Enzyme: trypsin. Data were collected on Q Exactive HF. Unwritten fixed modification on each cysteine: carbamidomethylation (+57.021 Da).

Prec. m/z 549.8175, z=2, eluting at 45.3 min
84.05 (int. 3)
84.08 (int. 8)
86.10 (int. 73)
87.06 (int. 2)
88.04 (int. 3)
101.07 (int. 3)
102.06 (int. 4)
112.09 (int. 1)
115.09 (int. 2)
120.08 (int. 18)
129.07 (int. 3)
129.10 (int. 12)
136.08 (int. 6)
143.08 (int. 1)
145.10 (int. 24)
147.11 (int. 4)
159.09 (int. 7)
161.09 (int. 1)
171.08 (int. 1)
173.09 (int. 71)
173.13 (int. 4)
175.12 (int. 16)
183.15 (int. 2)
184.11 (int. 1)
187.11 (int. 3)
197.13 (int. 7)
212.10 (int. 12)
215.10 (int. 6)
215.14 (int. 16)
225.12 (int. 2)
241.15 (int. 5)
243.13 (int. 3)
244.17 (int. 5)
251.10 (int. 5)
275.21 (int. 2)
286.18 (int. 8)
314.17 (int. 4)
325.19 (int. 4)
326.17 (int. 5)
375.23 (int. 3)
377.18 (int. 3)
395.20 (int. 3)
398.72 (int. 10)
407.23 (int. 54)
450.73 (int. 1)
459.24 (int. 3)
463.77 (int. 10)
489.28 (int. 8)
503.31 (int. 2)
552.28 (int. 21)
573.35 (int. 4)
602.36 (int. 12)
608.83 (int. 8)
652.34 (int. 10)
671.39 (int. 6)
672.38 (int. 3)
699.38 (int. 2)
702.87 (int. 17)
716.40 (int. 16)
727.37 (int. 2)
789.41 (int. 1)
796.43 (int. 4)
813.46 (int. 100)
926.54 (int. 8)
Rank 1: TALPNLNSIR, 0.50; else TALPNINSIR, 0.50
Ions assigned for the leading candidate:
ion	m/z
imm(L/I)	86.10
imm(N)	87.06
imm(R-NH3)	112.09
a2	145.10
b2	173.09
y1	175.12
PN-CO internal	184.11
PN internal	212.10
b3	286.18
LPN internal	325.19
y3	375.23
y7-NH3++	398.72
y7++	407.23
y8++	463.77
y4	489.28
y5	602.36
y6-NH3	699.38
y6	716.40
y7-NH3	796.43
y7	813.46
y8	926.54